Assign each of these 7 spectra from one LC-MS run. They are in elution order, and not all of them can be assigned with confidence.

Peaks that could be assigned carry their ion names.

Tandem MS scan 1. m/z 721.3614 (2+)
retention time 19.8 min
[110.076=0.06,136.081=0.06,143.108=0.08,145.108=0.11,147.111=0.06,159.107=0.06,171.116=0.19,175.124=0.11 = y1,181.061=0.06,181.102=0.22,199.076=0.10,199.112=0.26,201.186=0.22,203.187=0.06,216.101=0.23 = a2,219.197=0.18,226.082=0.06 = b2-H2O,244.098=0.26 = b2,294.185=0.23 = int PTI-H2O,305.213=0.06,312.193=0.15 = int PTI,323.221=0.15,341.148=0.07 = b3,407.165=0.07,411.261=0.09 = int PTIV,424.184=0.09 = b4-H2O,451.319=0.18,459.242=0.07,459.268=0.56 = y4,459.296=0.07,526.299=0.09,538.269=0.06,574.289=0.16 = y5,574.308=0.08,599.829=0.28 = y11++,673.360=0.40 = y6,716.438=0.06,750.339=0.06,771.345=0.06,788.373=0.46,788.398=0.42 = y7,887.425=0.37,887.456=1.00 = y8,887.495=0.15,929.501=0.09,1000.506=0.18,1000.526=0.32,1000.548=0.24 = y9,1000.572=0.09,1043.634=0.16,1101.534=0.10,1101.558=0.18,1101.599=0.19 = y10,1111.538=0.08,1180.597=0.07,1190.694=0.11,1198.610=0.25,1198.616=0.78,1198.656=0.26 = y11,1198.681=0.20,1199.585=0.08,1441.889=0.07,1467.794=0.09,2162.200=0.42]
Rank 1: NEPTIVDVDLGNR, 99%

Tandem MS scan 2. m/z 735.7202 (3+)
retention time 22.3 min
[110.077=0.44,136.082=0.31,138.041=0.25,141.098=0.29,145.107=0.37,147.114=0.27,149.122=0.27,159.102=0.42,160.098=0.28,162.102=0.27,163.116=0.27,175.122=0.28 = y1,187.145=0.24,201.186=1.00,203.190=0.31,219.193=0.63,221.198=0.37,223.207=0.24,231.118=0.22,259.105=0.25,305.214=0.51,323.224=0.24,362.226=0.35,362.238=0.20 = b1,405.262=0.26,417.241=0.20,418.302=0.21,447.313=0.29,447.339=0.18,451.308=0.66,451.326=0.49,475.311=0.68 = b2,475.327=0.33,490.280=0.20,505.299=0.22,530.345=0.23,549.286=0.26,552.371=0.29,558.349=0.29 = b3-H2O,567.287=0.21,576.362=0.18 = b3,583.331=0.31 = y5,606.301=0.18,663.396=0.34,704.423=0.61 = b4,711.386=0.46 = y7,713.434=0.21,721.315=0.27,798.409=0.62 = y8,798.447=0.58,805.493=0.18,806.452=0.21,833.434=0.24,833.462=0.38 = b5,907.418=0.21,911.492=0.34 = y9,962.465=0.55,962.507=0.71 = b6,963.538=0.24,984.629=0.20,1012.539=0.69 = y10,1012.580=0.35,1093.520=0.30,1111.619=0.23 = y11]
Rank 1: (itraq8)-GLTQEEMVTLSGAHTIGR at M+1, 99%

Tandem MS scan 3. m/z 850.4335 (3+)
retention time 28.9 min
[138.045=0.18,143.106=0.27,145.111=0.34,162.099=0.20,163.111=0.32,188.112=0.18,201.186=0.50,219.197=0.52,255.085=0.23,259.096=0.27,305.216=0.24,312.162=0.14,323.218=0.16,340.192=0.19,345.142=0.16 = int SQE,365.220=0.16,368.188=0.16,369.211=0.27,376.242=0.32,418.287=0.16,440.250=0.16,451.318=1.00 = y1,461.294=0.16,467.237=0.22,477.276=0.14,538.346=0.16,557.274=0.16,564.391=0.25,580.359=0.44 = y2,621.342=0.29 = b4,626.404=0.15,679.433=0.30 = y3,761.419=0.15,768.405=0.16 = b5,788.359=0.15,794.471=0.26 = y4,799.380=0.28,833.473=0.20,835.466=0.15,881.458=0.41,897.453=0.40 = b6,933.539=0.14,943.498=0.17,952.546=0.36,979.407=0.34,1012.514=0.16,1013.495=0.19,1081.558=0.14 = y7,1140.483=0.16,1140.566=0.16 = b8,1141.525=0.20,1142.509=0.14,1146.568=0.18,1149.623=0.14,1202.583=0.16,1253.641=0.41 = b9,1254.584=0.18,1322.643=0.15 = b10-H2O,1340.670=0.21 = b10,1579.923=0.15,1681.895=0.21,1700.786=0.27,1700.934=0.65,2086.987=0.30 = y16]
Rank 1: (itraq8)-ASASFEN(deam)QLSQEASDVEK(itraq8), 60%; alternatively (itraq8)-ASASFENQ(deam)LSQEASDVEK(itraq8), 30%
The doubt is over which residue is modified.

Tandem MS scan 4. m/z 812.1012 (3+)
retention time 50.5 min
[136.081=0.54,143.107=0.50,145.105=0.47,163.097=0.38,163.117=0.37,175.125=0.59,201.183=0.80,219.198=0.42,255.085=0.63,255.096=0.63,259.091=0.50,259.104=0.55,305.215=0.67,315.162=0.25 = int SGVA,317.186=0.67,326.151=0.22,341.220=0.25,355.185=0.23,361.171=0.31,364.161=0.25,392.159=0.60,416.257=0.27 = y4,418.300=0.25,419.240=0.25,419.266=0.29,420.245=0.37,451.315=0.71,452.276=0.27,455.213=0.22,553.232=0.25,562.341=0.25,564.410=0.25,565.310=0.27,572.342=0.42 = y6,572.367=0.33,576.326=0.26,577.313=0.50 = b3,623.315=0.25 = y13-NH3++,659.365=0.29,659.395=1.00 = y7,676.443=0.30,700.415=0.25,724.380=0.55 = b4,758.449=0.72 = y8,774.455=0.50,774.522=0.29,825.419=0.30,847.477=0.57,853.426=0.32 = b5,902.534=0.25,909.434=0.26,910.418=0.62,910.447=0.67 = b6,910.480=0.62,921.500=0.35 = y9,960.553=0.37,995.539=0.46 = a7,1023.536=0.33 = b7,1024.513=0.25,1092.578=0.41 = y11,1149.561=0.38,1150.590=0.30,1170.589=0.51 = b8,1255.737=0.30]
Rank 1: (itraq8)-NTGFEGLFLGGNYVSGVALGR at M+2, 55%; alternatively (itraq8)-NTGFEGLFLGGN(deam)YVSGVALGR at M+1, 45%
A deamidated peptide is hard to tell from a heavier isotope of the unmodified one.

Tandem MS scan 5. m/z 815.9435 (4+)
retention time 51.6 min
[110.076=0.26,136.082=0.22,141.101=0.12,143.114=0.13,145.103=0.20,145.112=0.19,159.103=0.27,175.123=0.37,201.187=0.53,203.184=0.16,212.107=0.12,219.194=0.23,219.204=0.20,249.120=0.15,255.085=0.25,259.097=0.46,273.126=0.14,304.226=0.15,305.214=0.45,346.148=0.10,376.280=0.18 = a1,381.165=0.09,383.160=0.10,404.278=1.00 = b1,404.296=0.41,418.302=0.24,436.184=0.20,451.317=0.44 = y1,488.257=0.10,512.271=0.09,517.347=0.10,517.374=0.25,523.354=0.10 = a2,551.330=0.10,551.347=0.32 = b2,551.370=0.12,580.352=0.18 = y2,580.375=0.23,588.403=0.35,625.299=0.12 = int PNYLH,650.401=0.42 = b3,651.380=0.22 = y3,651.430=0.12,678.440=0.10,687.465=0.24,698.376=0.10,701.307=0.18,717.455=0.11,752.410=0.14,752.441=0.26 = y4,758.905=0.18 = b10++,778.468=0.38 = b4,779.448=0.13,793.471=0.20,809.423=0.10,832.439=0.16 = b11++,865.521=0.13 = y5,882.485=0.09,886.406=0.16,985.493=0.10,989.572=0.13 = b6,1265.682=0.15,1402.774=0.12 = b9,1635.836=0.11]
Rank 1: (itraq8)-VFVQPNYLHNFVQATFNALTAEK(itraq8) at M+1, 60%; alternatively (itraq8)-VFVQPNYLHNFVQATFN(deam)ALTAEK(itraq8), 20%; alternatively (itraq8)-VFVQPNYLHNFVQ(deam)ATFNALTAEK(itraq8), 10%

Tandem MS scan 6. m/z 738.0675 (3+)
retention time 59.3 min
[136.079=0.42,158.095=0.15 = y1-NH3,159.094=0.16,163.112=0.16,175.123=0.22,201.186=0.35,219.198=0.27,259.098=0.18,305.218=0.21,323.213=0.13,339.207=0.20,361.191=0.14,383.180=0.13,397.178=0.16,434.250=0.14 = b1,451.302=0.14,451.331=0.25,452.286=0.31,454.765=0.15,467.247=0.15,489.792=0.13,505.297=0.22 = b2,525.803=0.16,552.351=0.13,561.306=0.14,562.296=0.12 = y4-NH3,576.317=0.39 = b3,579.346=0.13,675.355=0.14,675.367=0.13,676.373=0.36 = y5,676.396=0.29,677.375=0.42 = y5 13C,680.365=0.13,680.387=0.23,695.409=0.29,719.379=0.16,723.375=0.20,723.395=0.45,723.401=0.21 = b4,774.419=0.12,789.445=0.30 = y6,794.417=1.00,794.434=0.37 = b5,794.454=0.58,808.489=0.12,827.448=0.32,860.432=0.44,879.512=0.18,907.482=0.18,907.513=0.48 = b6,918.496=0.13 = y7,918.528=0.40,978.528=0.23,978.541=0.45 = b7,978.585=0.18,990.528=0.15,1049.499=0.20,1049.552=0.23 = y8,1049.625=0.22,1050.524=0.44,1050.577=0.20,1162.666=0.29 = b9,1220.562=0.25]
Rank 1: (itraq8)-EAAFALAALMEIPIQYR at M+1, 80%

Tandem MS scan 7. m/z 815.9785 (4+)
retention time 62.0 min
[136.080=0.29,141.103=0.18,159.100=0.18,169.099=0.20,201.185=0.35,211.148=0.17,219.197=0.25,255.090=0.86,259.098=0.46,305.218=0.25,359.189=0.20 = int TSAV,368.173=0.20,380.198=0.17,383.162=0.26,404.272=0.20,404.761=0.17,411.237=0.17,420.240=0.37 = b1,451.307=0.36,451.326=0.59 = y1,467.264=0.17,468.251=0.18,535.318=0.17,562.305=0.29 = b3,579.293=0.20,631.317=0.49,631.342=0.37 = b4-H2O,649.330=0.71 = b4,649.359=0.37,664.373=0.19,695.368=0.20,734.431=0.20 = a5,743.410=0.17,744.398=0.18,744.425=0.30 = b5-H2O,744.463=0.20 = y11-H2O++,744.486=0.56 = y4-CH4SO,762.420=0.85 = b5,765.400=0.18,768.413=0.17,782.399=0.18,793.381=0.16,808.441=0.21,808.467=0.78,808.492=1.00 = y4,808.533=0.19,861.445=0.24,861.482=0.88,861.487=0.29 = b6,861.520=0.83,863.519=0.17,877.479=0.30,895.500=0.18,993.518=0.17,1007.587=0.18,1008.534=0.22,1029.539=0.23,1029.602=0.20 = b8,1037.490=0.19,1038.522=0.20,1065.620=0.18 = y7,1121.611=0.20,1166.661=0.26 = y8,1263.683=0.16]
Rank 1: (itraq8)-DAASIVPAIQGIDSLIILTSAVPLM(ox)K(itraq8), 90%

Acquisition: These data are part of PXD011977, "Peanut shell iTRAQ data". Sample source (organism): Arachis hypogaea. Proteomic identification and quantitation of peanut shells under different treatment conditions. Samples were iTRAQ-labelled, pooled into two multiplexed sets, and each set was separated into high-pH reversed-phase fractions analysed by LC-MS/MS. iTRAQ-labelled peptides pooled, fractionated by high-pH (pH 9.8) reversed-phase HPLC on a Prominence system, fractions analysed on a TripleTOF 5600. Experimental condition: run type: fraction series; material: shell; extract: high-pH reversed-phase peptide fraction; itraq channels: mixed treatment conditions. Enzyme used for proteolysis: trypsin. MS instrument: TripleTOF 5600.